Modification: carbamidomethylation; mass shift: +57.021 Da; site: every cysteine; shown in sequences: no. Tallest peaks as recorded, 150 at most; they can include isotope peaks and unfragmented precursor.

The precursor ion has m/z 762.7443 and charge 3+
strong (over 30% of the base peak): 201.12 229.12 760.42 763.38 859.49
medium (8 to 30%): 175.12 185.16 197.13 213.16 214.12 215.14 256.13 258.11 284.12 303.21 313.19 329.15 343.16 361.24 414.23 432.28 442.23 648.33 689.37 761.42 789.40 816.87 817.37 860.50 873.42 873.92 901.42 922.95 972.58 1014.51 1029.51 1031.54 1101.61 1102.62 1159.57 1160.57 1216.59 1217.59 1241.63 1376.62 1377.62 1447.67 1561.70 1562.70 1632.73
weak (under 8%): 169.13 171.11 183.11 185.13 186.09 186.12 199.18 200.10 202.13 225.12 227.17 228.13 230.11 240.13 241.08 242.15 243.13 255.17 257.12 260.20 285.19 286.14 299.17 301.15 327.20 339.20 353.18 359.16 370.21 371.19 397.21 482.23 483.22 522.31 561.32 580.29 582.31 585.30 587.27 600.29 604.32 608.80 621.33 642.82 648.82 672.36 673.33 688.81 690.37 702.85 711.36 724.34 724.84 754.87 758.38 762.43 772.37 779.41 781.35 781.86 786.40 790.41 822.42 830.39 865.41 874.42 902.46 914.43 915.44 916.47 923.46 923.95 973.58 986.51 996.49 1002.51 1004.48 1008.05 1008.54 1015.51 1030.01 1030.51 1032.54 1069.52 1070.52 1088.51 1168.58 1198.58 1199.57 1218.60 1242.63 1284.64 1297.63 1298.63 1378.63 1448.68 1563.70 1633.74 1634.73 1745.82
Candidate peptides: no reliable match

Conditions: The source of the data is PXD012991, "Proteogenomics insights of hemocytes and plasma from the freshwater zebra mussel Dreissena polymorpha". Source species: Dreissena polymorpha. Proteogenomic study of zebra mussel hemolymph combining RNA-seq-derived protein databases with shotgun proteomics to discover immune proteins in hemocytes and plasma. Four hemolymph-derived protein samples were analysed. enzyme=trypsin. Source instrument: Q Exactive.